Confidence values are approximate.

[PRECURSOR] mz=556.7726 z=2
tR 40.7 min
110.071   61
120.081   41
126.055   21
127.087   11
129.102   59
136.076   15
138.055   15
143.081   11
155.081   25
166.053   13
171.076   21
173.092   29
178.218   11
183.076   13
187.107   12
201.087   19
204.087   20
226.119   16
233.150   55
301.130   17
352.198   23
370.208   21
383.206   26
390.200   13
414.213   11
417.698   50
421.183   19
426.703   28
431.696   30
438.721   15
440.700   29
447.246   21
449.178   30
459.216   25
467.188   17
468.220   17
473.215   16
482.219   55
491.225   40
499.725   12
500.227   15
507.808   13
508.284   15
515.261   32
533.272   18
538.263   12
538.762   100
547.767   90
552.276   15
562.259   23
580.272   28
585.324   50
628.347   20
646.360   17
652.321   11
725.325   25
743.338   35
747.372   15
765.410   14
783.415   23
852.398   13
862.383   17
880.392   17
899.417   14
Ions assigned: {"imm. H": 110.071, "imm. Y": 136.076, "a2": 173.092, "b2-H2O": 183.076, "b2": 201.087, "y2": 233.150, "internal YH": 301.130, "y3-H2O": 352.198, "y3": 370.208, "y6-H2O^2": 383.206, "internal HLY": 414.213, "b7-H2O^2": 431.696, "b7^2": 440.700, "b4-H2O": 449.178, "b4": 467.188, "b8-H2O^2": 482.219, "b8^2": 491.225, "y4-H2O": 515.261, "y4": 533.272, "precursor-H2O^2": 547.767, "a5": 552.276, "b5-H2O": 562.259, "b5": 580.272, "y5-H2O": 628.347, "y5": 646.360, "b6-H2O": 725.325, "b6": 743.338, "y6-H2O": 765.410, "y6": 783.415, "a7": 852.398, "b7-H2O": 862.383, "b7": 880.392}
Call: EAEHLYHTL (high, 99%)
Elemental formula: C50H73N13O16 | Mass error: +0.7 ppm | Share of listed intensity explained: 54% | Cleavages seen: 7 of 8 | Protein's organism: Homo sapiens | Measured neutral mass: 1111.531 Da | Order not shown by the fragments: E1-A2

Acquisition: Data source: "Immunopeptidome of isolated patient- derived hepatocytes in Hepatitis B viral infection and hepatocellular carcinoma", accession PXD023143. Species: Homo sapiens. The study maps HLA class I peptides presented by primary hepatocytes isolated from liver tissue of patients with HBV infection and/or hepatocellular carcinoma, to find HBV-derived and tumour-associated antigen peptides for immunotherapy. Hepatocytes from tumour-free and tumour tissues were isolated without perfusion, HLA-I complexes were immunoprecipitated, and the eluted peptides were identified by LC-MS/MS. The sample: extract: HLA-I bound peptides (immunoprecipitation). Proteolytic digestion was not part of the sample preparation. Note that the data were acquired on Orbitrap Fusion Lumos with HCD fragmentation.